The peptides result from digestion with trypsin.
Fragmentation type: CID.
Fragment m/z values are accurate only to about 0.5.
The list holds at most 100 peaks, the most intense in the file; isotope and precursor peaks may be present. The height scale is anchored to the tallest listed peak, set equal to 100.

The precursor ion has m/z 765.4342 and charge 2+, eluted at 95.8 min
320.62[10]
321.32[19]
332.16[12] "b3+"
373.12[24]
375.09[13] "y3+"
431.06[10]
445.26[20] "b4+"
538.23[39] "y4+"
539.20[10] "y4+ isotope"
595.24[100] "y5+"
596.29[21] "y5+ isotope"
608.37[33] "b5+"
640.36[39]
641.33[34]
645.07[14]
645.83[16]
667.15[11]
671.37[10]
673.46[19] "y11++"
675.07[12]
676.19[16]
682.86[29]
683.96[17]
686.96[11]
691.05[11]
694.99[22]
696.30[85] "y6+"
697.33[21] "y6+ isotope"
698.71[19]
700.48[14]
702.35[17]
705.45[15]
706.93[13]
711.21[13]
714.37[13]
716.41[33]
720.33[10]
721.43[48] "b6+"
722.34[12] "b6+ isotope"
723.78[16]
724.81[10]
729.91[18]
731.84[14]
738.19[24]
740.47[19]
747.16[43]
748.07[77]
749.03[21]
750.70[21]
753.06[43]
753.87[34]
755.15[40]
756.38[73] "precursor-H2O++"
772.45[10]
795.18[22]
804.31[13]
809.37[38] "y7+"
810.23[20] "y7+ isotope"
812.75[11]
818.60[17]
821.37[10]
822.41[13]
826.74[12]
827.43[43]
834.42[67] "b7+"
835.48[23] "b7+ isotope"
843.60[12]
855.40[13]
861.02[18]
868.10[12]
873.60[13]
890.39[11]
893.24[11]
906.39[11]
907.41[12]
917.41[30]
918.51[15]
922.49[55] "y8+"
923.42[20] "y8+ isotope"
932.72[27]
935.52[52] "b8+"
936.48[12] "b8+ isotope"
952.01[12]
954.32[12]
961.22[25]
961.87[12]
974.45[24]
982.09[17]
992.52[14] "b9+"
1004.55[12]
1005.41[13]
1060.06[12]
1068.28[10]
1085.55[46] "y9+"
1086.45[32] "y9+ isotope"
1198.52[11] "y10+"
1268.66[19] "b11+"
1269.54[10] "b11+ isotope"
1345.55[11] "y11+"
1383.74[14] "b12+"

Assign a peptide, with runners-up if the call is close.
LAFLYLLTGYLDK
Est. probability: 0.99